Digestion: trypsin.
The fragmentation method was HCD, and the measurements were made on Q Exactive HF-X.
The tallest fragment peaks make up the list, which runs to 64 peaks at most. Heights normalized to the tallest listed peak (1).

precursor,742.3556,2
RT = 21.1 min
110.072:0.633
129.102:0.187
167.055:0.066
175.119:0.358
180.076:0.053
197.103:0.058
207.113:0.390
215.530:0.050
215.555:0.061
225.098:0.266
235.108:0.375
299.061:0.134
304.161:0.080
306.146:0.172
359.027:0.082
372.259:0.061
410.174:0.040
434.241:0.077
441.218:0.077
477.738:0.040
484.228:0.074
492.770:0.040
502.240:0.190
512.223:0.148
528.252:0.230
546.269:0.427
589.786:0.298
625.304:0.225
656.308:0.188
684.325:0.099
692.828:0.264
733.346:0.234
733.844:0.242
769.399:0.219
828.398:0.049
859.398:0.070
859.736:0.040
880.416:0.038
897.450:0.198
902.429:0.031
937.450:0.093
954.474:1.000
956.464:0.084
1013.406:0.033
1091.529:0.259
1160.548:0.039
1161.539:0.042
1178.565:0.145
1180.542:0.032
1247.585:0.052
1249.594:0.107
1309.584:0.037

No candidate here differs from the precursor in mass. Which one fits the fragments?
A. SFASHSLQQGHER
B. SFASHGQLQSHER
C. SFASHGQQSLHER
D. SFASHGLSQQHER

B, i.e. SFASHGQLQSHER.

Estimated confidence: very high, 99%
Ions assigned: 954.474 -> y8, 110.072 -> Imm-H, 546.269 -> y9^2+, 207.113 -> a2, 235.108 -> b2, 175.119 -> y1, 589.786 -> y10^2+, 225.098 -> int. SH, 1091.529 -> y9, 733.844 -> parent-NH3^2+, 733.346 -> parent-H2O^2+, 528.252 -> y4, 625.304 -> y11^2+, 769.399 -> y6, 897.450 -> y7, 656.308 -> y5, 306.146 -> b3, 512.223 -> b5-H2O, 1178.565 -> y10, 1249.594 -> y11, 937.450 -> y8-NH3, 956.464 -> b9, 304.161 -> y2, 441.218 -> y3, 197.103 -> int. SH-CO, 828.398 -> b8, 1161.539 -> y10-NH3, 410.174 -> int. SHGQ, 477.738 -> y8^2+, 1160.548 -> y10-H2O, 880.416 -> y7-NH3, 1309.584 -> b12, 1180.542 -> b11